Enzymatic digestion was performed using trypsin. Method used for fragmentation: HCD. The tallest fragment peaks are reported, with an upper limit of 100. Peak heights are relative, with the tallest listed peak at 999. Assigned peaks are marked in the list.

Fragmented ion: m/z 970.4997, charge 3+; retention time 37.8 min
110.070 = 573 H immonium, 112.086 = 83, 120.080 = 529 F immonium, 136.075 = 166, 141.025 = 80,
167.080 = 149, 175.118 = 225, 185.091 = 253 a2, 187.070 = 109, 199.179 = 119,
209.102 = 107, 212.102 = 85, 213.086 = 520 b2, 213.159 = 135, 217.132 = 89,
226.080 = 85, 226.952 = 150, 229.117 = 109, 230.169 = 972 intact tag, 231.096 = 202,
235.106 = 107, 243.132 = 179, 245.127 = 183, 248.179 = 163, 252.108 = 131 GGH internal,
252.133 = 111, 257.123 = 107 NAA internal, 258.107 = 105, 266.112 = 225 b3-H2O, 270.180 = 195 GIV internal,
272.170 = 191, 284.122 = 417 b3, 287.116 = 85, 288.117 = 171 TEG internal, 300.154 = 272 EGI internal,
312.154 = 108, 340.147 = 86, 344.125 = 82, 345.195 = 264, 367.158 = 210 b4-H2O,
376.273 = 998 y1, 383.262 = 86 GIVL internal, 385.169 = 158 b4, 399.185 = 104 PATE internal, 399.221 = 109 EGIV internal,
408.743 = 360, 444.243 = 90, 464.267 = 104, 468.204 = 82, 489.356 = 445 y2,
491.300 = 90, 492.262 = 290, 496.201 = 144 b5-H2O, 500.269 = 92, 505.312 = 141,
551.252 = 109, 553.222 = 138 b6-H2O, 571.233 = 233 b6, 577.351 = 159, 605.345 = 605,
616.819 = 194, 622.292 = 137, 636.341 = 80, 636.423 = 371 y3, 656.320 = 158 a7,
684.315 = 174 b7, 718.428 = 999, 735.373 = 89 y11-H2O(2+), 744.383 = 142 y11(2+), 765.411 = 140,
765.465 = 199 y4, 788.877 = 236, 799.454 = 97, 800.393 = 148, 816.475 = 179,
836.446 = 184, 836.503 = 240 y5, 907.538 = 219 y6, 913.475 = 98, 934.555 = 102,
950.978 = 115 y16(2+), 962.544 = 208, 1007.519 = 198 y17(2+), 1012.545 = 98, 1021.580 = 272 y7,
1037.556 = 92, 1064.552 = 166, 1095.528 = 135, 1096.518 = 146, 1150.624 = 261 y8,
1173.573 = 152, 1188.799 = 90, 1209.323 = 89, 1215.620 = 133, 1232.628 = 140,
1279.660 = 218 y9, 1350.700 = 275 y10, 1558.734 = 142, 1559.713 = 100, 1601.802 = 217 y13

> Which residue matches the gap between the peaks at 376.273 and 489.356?
Here the gap is 113.083, a match for leucine or isoleucine (L/I) with its residue mass of 113.084.

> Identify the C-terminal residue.
K (lysine).

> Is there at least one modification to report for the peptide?
Yes, it has a TMT 6/10/11-plex tag on K26.

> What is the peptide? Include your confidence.
DPATEGIVLIGEIGGHAEENAAEFLK[TMT6plex] 99%